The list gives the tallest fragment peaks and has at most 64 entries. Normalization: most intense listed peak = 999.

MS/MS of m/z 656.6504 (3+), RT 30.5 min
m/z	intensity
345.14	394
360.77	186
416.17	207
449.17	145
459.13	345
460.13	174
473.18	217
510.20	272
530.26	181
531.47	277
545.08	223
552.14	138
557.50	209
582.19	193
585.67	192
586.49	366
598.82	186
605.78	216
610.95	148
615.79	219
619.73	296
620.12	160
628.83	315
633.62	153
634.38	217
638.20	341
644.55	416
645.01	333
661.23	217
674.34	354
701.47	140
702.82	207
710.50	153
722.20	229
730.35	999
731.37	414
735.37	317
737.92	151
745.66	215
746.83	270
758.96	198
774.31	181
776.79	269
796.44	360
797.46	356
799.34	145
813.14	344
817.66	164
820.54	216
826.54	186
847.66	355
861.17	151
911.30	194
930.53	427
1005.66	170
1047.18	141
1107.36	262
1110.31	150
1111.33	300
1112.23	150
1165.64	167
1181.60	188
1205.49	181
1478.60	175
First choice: GM[+15.9949]KPGM[+15.9949]SWMSIGSLGAPTK (prob. 0.40); alternatively GMKPGM[+15.9949]SWM[+15.9949]SIGSLGAPTK (prob. 0.25); alternatively GMKP[+15.9949]GM[+15.9949]SWMSIGSLGAPTK (prob. 0.10); alternatively GM[+15.9949]KPGMSWM[+15.9949]SIGSLGAPTK (prob. 0.10)
The fragments leave the site open.
Source protein: PRIT domain-containing protein (A0AAU7BBB6)
Protein positions: 2630-2648
Observed mass: 1966.929 Da
Peak labels, taking the likeliest candidate: 345.14 is y3; 416.17 is y4; 473.18 is y5; 531.47 is y11 2+; 586.49 is y6; 610.95 is b11-H2O 2+; 619.73 is b11 2+; 634.38 is b6; 730.35 is y8; 731.37 is y8 iso1; 776.79 is b15 2+; 861.17 is b17 2+; 911.30 is b18 2+; 930.53 is y10

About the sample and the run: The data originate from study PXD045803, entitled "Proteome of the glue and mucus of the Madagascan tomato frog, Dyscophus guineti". The sample under study is from Dyscophus guineti. Sample conditions: time: adult. Digestion protease: trypsin. What were the spectra measured on? Q Exactive. Expect fragment mass errors of up to 0.5 m/z.